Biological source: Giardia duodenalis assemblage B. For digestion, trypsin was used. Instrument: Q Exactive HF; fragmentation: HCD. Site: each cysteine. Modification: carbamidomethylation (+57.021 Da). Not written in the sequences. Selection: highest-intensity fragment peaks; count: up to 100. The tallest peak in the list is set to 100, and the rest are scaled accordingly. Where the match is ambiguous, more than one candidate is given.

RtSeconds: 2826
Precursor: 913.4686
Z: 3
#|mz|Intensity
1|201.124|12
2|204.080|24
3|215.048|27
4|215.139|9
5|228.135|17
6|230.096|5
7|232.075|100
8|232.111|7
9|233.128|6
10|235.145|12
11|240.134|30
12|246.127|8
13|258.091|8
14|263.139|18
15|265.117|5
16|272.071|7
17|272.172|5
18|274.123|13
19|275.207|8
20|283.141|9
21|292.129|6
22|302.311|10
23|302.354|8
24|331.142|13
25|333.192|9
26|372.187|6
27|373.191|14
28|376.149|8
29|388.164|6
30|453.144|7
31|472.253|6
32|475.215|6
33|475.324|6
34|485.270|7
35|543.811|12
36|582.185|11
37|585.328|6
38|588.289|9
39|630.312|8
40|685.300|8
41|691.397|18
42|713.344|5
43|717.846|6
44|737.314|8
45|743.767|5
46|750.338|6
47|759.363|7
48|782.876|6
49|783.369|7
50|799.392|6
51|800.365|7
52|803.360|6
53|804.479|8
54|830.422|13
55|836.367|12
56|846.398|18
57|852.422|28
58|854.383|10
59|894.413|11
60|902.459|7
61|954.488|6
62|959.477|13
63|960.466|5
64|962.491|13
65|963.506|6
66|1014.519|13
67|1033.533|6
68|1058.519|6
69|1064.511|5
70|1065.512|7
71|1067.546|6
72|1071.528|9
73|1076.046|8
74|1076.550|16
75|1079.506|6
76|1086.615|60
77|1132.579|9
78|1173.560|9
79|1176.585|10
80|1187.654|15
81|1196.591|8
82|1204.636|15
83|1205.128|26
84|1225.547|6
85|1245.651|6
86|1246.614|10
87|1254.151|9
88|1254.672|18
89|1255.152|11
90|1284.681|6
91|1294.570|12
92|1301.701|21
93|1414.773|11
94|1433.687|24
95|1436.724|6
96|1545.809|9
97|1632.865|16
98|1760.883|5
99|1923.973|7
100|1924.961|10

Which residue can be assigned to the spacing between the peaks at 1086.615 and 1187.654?
Between the peaks lies a gap of 101.039, matching threonine (T), for which the residue mass is 101.048.

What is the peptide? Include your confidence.
1. ACVGSLNIYQSMLNTPGQISETVKK - 99%

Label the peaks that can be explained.
mz,ion
204.080,a2
232.075,b2
275.207,y2
283.141,PGQ internal
331.142,b3
372.187,GSLN internal
388.164,b4
475.324,y4
543.811,y10²⁺
585.328,y11-H2O²⁺
588.289,b6
685.300,b7-NH3
691.397,y6
804.479,y7
960.466,b9-H2O
962.491,y17²⁺
1067.546,y19-NH3²⁺
1076.046,y19²⁺
1076.550,y19²⁺+i
1086.615,y10
1132.579,y20²⁺
1187.654,y11
1204.636,y22²⁺
1205.128,y22²⁺+i
1245.651,y23-NH3²⁺
1254.151,y23²⁺
1284.681,y12-NH3
1301.701,y12
1414.773,y13
1545.809,y14
1632.865,y15
1923.973,y17
1924.961,y17+i

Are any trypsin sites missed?
The chain stayed uncut after K24, which makes 1.

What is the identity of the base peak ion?
The signal at m/z 232.075 is annotated b2: the first 2 residues (AC), charge 1+.